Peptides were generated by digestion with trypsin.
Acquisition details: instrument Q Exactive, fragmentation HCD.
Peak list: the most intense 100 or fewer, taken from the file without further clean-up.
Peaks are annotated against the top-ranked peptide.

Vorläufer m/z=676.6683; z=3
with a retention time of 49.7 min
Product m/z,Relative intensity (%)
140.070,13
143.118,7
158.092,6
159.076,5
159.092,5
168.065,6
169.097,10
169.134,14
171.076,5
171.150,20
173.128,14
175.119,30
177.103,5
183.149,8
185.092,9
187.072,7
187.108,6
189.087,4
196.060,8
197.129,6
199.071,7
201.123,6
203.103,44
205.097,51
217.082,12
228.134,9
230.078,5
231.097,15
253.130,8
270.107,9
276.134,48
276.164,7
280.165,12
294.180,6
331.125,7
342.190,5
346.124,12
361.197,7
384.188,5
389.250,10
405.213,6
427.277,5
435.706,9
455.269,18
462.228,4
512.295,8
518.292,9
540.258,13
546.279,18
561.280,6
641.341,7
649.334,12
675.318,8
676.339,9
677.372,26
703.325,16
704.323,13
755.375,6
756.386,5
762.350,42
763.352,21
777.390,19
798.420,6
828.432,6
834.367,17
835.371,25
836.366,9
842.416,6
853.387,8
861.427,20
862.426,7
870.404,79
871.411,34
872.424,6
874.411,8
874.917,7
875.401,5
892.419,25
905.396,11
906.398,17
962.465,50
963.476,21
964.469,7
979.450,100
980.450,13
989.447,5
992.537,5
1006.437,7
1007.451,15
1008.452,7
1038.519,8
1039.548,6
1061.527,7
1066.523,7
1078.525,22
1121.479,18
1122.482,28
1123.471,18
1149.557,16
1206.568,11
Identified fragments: 175.119: y1, 361.197: y2, 546.279: y4, 762.350: y6, 861.427: y7, 962.465: y8, 1061.527: y9, 342.190: b3, 455.269: b4, 512.295: b5, 641.341: b6, 755.375: b7, 870.404: b8, 435.706: b8++, 1066.523: b10, 158.092: y1-NH3, 853.387: b8-NH3, 1149.557: b11-H2O, 427.277: a4, 842.416: a8, 331.125: internal SEN, 159.092: imm. W, 756.386: b7 13C, 763.352: y6 13C, 862.426: y7 13C, 871.411: b8 13C, 963.476: y8 13C
Best candidate: RGQIGENDPVTVSENAWR
How sure: 0.99
Modified residues: none
Chemical formula: C85H134N28O30
Mass error: +0.5 ppm
Bonds covered: 13 of 17
Observed mass: 2026.983 Da